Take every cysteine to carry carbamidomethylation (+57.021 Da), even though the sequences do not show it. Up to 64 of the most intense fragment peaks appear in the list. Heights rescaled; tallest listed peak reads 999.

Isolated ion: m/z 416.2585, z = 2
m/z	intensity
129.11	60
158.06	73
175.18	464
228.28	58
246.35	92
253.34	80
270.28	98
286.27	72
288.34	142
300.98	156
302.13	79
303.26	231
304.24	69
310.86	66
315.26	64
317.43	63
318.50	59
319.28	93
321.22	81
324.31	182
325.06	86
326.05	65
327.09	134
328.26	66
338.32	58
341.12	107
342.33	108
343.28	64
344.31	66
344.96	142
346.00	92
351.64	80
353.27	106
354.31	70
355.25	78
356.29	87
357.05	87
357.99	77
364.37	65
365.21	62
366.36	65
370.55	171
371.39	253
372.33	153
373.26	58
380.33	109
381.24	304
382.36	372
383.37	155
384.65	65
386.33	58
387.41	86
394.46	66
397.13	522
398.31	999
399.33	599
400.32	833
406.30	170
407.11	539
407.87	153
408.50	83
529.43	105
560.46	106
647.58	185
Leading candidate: ALSKEKR
Confidence: very likely
Modified residues: none
Share of listed intensity explained: 31%
Bonds covered: 5 of 6
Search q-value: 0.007
Source protein: Ras GTPase-activating-like protein IQGAP1 (Iqgap1, Q9JKF1)
Protein positions: 960-966
Neutral mass: 830.502 Da
Marked peaks: y1 at 175.18, y2 at 303.26, y4 at 560.46, y5 at 647.58, y5^2+ at 324.31, b4 at 400.32, b5 at 529.43, y1-NH3 at 158.06, y2-NH3 at 286.27, b4-H2O at 382.36, prec-H2O^2+ at 407.11

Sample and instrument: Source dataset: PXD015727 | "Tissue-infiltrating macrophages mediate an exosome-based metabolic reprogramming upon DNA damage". Species of origin: Mus musculus. Recorded for this sample: run type: fraction series; material: bone marrow-derived macrophage conditioned medium; medium: serum-free medium; time: 24 hours culture; extract: SDS-PAGE gel slices, in-gel trypsin digest. Digestion of the proteins employed trypsin. The instrument in this experiment was LTQ Orbitrap. Fragment tolerance: 0.5 m/z.